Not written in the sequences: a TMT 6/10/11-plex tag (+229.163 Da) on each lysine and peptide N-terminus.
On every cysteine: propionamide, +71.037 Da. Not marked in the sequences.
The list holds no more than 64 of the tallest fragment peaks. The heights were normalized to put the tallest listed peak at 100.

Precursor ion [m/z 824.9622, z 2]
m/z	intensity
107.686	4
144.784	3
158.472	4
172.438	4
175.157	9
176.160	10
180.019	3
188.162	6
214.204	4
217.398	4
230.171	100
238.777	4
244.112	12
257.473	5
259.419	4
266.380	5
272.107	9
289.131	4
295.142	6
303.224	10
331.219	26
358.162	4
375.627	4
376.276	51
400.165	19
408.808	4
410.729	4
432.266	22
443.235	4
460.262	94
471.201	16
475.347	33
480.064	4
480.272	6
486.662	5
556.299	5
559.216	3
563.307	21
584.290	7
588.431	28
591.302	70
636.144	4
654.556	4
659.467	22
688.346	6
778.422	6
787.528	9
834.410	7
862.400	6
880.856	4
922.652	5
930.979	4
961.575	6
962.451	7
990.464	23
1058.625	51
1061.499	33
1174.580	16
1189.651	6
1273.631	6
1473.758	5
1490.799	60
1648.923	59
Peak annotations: 376.28 y1 +K; 475.35 y2 +V; 588.43 y3 +L; 659.47 y4 +A; 787.53 y5 +Q; 961.58 y6 +C; 1058.63 y7 +P; 1189.65 y8 +M; 331.22 b1 +T; 460.26 b2 +E; 591.30 b3 +M; 688.35 b4 +P; 862.40 b5 +C; 990.46 b6 +Q; 1061.50 b7 +A; 1174.58 b8 +L; 303.22 a1; 432.27 a2; 563.31 a3; 834.41 a5; 1648.92 precursor; 244.11 internal-PC-CO; 272.11 internal-PC; 400.17 internal-PCQ; 471.20 internal-PCQA; 584.29 internal-PCQAL; 230.17 tag ion
Peptide call: TEMPCQALVK
Reliability: 0.99
PTMs: only the fixed ones
Theoretical neutral mass: 1647.9094 Da
Matched intensity: 77%
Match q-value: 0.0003
Observed mass: 1647.910 Da

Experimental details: The sample derives from Mus musculus. Recorded for this sample: material: brain myelin; mixed conditions: wild type and FA2H knockout at 6, 13 and 17 months. Proteolysis was carried out with trypsin. Acquisition instrument: LTQ Orbitrap Velos. Multiply charged fragments may be listed at their singly charged m/z, since the data were charge-deconvoluted.